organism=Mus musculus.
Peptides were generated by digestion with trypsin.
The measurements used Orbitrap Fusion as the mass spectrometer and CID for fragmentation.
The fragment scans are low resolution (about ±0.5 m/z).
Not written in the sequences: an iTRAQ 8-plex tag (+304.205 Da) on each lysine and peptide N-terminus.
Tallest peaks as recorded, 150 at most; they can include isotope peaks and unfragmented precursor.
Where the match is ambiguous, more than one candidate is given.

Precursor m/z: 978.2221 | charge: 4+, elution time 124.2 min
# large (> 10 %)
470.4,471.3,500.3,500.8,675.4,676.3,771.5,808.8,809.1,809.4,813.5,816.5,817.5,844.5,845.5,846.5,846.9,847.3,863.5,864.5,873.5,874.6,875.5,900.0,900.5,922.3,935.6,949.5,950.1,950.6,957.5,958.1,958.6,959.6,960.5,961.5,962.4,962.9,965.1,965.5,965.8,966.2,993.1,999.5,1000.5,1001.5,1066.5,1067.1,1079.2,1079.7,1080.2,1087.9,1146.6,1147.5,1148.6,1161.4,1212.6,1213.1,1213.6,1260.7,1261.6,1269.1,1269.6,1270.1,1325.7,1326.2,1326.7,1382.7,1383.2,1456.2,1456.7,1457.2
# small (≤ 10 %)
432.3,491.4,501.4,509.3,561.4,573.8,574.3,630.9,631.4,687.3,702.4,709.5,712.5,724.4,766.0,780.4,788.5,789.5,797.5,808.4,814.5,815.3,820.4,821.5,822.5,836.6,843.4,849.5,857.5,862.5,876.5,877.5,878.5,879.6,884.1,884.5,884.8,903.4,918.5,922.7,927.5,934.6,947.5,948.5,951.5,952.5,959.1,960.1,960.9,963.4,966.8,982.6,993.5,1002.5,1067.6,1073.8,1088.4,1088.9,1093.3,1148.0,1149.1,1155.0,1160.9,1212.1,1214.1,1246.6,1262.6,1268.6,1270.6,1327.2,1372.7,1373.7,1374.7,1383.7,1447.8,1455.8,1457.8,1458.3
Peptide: ADNNFNKEQQ(deam)N(deam)AFYEILNM(ox)PNLNEEQR 5% or ADNNFNKEQ(deam)QN(deam)AFYEILNM(ox)PNLNEEQR 5% or ADNNFNKEQ(deam)Q(deam)NAFYEILNM(ox)PNLNEEQR 5% or ADN(deam)N(deam)FNKEQQNAFYEILNM(ox)PNLNEEQR 5%
Same sequence; the site is what is uncertain.
Measured neutral mass: 3908.859 Da
Assigned peaks (top candidate):
m/z 432.3: y3
m/z 561.4: y4
m/z 675.4: y5
m/z 788.5: y6
m/z 999.5: y8
m/z 1146.6: y9
m/z 1260.7: y10
m/z 808.4: y13^2+
m/z 491.4: b2
m/z 900.0: b10^2+
m/z 957.5: b11^2+
m/z 993.1: b12^2+
m/z 1066.5: b13^2+
m/z 1148.0: b14^2+
m/z 1212.6: b15^2+
m/z 1269.1: b16^2+
m/z 1325.7: b17^2+
m/z 1382.7: b18^2+
m/z 1456.2: b19^2+
m/z 771.5: b8^2+ or y6-17
m/z 789.5: y6 iso1
m/z 1000.5: y8 iso1
m/z 1261.6: y10 iso1